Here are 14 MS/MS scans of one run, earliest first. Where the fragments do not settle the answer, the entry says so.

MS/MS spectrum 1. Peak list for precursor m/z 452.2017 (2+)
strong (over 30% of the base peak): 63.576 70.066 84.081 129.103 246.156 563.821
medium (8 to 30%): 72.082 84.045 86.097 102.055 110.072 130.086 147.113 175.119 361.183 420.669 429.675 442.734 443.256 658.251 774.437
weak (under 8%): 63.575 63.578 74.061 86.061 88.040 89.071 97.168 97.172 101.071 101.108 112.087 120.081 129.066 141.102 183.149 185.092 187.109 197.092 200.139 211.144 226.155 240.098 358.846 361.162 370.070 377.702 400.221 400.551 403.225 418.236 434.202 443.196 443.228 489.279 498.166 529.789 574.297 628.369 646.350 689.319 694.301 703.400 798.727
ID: C[+125.0477]GEKDAR - 55%
Interpreted peaks:
84.08 imm K-NH3
246.16 y2
361.18 y3
175.12 y1
658.25 b5
84.05 imm E-H2O
102.06 imm E
443.20 p-H2O++
101.11 imm K
88.04 imm D
489.28 y4
112.09 imm R-NH3

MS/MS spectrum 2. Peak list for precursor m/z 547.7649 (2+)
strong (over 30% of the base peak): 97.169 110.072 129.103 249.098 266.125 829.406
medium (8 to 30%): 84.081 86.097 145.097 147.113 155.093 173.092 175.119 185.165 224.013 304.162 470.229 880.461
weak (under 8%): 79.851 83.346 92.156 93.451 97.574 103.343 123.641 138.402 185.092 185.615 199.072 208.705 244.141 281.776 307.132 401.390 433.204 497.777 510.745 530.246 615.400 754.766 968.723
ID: HQPALDEER - 60%
Interpreted peaks:
829.41 y7
266.13 b2
110.07 imm H
249.10 b2-NH3
86.10 imm L/I
304.16 y2
470.23 y8-H2O++
175.12 y1
433.20 y3

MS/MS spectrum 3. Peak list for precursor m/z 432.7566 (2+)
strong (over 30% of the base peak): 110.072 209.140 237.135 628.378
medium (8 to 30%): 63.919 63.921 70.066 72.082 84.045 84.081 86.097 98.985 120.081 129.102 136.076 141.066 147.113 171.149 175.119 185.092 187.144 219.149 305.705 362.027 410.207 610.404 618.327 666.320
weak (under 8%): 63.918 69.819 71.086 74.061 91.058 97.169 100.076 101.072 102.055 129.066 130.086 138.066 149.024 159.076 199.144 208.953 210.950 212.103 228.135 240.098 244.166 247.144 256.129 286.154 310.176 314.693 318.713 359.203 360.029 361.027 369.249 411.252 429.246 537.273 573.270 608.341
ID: none found

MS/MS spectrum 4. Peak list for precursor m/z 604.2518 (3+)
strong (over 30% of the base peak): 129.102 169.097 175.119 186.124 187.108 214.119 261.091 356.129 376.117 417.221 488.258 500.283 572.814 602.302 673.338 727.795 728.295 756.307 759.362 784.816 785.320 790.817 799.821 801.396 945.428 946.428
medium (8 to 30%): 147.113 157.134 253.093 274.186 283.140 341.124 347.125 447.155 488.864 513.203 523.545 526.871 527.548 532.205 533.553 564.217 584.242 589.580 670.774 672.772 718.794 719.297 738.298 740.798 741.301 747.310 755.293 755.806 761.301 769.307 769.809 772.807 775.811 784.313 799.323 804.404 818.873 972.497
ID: unassigned

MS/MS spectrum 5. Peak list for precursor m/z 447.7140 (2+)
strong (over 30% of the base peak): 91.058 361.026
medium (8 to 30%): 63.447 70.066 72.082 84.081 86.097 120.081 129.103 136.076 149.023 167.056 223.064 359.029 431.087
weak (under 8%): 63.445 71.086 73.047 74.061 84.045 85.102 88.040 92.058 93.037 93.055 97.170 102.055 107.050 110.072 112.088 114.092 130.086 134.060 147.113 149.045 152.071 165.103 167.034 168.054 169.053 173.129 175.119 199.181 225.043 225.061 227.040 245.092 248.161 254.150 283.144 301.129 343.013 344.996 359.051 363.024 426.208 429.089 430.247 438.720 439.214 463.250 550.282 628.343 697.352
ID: no confident match

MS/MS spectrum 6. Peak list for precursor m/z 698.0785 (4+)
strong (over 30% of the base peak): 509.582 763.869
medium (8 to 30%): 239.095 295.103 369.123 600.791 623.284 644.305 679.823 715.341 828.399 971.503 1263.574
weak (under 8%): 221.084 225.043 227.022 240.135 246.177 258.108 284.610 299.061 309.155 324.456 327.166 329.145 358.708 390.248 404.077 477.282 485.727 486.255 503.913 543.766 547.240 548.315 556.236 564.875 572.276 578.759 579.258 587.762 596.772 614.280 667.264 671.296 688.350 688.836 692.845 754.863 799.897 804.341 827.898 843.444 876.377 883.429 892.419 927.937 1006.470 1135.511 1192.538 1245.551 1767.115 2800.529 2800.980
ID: no peptide assigned

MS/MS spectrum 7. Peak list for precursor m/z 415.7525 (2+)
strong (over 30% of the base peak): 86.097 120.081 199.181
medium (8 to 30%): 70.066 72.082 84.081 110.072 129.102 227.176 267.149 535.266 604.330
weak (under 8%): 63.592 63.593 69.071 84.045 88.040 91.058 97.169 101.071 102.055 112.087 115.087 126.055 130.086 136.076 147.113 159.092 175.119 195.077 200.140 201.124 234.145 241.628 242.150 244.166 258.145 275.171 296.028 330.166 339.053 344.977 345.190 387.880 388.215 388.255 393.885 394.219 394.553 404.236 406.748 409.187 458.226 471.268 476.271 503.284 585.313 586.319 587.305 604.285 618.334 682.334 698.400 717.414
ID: LITDLQK - 90%
Interpreted peaks:
86.10 imm L/I
199.18 a2
604.33 y5
129.10 y1-H2O
84.08 imm K-NH3
227.18 b2
717.41 y6
147.11 y1
101.07 imm Q
84.05 imm Q-NH3
587.31 y5-NH3
388.26 y3
275.17 y2
242.15 internal LQ
130.09 y1-NH3
586.32 y5-H2O
330.17 internal ITD
406.75 p-H2O++
258.15 y2-NH3
88.04 imm D
503.28 y4
458.23 internal TDLQ

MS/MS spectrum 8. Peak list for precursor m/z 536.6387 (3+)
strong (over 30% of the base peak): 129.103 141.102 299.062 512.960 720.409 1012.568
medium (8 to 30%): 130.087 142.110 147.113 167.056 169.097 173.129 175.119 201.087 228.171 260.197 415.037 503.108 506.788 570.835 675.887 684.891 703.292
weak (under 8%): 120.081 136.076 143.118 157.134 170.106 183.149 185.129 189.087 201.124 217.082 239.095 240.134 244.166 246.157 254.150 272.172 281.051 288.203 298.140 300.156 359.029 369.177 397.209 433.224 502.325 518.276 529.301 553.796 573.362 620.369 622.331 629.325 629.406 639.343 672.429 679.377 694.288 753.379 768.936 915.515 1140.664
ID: APAEVKPGADVALEIK - 99%
Interpreted peaks:
512.96 y15+++
129.10 y1-H2O
720.41 y14++
1012.57 y10
141.10 a2
169.10 b2
260.20 y2
147.11 y1
506.79 y10++
684.89 y13++
570.84 y11++
675.89 y13-H2O++
130.09 y1-NH3
620.37 y12++
298.14 internal PAE
518.28 b11++
768.94 y15++
397.21 internal PAEV
240.13 b3
573.36 y5
300.16 internal AEV
553.80 b12++
502.33 y4
672.43 y6
915.52 y9
369.18 b4
1140.66 y11

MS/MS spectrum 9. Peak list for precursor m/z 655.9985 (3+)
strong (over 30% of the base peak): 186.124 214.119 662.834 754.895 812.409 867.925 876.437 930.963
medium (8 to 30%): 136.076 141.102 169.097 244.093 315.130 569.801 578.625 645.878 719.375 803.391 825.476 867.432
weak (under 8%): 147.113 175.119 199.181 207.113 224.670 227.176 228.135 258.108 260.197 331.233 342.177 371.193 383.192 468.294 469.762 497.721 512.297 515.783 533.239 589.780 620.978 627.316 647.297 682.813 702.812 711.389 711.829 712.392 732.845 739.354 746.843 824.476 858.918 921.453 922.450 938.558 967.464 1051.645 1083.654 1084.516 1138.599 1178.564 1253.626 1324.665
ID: not identified

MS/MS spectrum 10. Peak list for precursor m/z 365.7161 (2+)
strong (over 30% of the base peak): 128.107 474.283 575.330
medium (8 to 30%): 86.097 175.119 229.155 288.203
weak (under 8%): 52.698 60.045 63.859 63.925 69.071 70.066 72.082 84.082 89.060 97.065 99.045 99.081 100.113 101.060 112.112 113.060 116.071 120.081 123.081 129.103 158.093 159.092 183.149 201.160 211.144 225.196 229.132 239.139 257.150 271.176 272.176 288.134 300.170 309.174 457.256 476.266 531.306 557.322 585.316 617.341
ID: unassigned

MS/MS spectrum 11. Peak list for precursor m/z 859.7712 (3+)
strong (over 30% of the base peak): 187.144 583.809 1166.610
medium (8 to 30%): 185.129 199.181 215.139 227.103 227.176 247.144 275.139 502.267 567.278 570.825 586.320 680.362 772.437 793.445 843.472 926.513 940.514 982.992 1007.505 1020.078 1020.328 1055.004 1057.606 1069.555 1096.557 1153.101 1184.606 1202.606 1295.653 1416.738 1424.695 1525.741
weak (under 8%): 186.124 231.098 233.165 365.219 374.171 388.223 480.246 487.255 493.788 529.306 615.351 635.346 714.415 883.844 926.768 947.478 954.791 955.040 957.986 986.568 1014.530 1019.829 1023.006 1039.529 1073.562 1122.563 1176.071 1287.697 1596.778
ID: no confident match

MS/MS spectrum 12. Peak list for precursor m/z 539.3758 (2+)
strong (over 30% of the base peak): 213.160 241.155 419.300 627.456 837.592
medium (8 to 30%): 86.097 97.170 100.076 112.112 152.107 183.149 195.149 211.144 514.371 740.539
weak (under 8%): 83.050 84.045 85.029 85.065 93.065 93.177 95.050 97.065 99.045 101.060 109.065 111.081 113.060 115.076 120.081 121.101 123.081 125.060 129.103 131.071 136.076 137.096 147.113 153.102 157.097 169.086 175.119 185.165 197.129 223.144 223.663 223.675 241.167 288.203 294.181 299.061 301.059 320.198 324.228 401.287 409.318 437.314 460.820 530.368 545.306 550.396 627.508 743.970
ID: no reliable match

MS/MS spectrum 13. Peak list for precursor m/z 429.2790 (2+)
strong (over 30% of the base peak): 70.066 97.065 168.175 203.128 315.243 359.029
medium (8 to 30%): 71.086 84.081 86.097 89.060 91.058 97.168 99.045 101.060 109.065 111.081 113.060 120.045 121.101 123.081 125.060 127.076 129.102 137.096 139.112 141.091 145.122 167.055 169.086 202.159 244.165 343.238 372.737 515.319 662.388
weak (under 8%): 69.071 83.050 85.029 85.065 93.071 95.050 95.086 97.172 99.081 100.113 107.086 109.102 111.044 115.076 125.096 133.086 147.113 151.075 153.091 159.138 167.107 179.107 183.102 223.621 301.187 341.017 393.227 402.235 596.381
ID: no reliable match

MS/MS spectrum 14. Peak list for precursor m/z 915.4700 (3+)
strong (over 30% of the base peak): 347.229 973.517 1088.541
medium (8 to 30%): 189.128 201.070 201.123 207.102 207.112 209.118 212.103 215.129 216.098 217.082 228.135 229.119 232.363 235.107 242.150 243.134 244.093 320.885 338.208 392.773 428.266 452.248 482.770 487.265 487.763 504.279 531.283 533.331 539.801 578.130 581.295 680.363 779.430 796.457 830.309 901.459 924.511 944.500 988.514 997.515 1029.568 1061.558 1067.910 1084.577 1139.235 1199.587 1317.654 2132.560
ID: unknown

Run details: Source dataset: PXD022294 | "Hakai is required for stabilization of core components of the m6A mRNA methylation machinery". The biological source of the sample is Drosophila melanogaster. Protein digestion was performed with trypsin. The peptide ions were fragmented by HCD; the mass spectrometer was Q Exactive Plus.